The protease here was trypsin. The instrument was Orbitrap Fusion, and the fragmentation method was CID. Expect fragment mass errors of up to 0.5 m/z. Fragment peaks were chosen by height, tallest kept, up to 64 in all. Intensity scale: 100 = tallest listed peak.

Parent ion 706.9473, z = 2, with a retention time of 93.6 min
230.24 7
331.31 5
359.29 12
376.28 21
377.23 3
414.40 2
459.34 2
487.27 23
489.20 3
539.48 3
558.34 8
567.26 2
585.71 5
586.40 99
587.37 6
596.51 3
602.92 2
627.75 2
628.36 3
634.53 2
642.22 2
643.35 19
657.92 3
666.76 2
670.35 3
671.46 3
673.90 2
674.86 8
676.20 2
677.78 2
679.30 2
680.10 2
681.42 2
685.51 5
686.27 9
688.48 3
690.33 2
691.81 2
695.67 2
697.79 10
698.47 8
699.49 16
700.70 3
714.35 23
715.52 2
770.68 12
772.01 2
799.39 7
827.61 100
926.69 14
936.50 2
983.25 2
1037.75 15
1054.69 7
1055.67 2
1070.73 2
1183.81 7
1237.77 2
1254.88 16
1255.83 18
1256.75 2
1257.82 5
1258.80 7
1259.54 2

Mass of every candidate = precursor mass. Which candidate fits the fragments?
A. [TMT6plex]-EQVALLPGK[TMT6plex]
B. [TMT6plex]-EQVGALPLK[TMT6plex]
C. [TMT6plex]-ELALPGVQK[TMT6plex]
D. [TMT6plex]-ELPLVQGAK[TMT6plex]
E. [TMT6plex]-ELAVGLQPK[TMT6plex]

B, [TMT6plex]-EQVGALPLK[TMT6plex].

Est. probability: 0.99
Annotated peaks: {"331.31": "a1", "359.29": "b1", "376.28": "y1", "377.23": "y1 M+1", "414.40": "y6²⁺", "459.34": "a2", "487.27": "b2", "558.34": "a3", "586.40": "y3 or b3", "643.35": "b4", "697.79": "p-H2O²⁺", "699.49": "y4", "714.35": "b5", "715.52": "b5 M+1", "770.68": "y5", "827.61": "y6", "926.69": "y7", "1037.75": "b8 or y8-NH3", "1054.69": "y8", "1055.67": "y8 M+1"}